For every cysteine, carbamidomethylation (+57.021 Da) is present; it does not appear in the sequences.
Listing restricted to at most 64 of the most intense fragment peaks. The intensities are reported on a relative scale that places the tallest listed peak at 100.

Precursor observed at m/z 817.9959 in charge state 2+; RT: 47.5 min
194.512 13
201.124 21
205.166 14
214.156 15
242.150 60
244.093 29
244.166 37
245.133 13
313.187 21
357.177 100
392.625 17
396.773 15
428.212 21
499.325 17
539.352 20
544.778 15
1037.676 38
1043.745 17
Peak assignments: y2 244.166 | y5 499.325 | y10 1037.676 | b2 242.150 | b3 357.177 | a2 214.156 | int. QD 244.093 | int. IQA 313.187 | int. DIQA 428.212
Plausible peptides:
1. IQDIQAIQLLLAAPK (0.90)
Theoretical neutral mass: 1633.9767 Da
Backbone bonds with an ion: 5 of 14
From protein: Phosphoesterase, RecJ domain protein (Fjoh_2370, A5FHC2)
Residues: 3-17
Measured neutral mass: 1633.977 Da

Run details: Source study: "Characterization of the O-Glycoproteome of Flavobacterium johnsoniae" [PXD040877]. The sample material stems from Flavobacterium johnsoniae UW101. Recorded for this sample: strain: UW101; extract: SDS-PAGE gel bands, trypsin digest. Digestion of the proteins employed trypsin. Mass spectrometer used: Orbitrap Fusion Lumos.